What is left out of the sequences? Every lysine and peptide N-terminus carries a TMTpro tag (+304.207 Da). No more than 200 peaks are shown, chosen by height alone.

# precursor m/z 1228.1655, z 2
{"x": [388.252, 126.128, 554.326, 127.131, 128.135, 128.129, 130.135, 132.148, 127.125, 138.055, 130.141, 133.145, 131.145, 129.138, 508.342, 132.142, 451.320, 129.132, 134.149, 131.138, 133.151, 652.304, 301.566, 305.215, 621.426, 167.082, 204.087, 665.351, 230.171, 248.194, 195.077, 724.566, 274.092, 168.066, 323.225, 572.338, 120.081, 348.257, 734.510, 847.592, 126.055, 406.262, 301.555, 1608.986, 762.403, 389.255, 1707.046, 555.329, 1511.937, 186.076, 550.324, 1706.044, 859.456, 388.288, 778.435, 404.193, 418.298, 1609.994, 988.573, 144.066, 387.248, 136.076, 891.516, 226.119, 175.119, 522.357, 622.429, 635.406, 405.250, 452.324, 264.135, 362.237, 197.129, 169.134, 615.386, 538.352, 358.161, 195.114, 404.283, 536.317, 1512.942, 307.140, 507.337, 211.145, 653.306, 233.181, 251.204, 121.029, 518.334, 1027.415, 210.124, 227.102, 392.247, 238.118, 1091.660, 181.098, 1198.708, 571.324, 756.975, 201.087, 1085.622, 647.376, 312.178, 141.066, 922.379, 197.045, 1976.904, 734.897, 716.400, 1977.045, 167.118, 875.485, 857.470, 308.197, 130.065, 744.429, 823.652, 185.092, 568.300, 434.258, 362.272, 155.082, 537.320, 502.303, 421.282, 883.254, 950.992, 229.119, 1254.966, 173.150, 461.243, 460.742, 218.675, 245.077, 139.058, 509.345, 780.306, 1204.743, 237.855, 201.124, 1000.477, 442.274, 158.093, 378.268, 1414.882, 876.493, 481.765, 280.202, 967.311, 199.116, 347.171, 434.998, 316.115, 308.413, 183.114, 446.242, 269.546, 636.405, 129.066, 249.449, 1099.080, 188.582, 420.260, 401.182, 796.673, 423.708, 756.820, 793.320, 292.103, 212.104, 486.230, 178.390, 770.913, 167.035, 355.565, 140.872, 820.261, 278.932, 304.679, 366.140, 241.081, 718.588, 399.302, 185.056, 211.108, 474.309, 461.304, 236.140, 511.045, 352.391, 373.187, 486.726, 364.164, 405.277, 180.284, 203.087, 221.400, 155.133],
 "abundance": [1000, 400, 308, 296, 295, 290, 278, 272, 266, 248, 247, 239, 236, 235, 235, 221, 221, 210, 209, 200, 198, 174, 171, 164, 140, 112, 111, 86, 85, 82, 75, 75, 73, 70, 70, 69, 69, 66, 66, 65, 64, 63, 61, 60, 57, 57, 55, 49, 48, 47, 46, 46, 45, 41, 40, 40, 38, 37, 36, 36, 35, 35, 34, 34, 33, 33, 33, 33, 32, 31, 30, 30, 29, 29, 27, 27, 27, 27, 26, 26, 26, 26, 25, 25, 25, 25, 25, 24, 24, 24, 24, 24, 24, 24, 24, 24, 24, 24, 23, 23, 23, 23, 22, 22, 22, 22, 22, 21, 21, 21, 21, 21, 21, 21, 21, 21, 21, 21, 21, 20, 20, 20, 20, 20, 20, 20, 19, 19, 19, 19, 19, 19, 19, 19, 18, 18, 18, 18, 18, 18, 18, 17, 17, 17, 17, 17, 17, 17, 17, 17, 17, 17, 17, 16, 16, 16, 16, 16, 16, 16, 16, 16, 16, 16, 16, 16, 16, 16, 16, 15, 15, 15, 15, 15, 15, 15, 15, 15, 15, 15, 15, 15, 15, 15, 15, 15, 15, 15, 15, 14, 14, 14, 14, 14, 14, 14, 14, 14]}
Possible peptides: {"T(+79.97)PS(+79.97)PPPPILEDIILGK": "almost certain"}
Modifications: phosphorylation on T1 and phosphorylation on S3
Molecular formula: C95[13C]14H183N19[15N]4O35P2
Calculated monoisotopic mass: 2454.3073 Da
Bond coverage: 12 of 15
Protein: Zinc finger CCCH domain-containing protein 13 (Zc3h13, E9Q784)
Species: Mus musculus
Precursor neutral mass: 2454.316 Da
Assignments: 126.128 is tag reporter, 127.125 is tag reporter, 127.131 is tag reporter, 128.129 is tag reporter, 128.135 is tag reporter, 129.132 is tag reporter, 129.138 is tag reporter, 130.135 is tag reporter, 130.141 is tag reporter, 131.138 is tag reporter, 131.145 is tag reporter, 132.142 is tag reporter, 132.148 is tag reporter, 133.145 is tag reporter, 133.151 is tag reporter, 134.149 is tag reporter, 305.215 is cleaved tag, 451.320 is y1, 452.324 is y1 M+1, 486.230 is b1, 508.342 is y2, 509.345 is y2 M+1, 621.426 is y3, 622.429 is y3 M+1, 652.304 is b3-H3PO4, 653.306 is b3-H3PO4 M+1, 734.510 is y4, 847.592 is y5, 1091.660 is y7, 1204.743 is y8, 1414.882 is y10, 1511.937 is y11, 1512.942 is y11 M+1, 1608.986 is y12, 1609.994 is y12 M+1, 1706.044 is y13, 1707.046 is y13 M+1

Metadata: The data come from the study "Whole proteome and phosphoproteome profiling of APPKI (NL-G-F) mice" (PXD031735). This one is from Mus musculus. Brains lysed, digested, labeled with 16 TMT tags and pooled; basic pH RP fractionation, 95% phosphopeptide enrichment and 5% whole proteome; nano-LC 2.5 h (proteome) or 4 h (phospho) gradient on Q Exactive HF. The sample: material: brain. Proteins were cut into peptides with trypsin. Tandem mass spectra were obtained on Q Exactive HF by means of HCD fragmentation.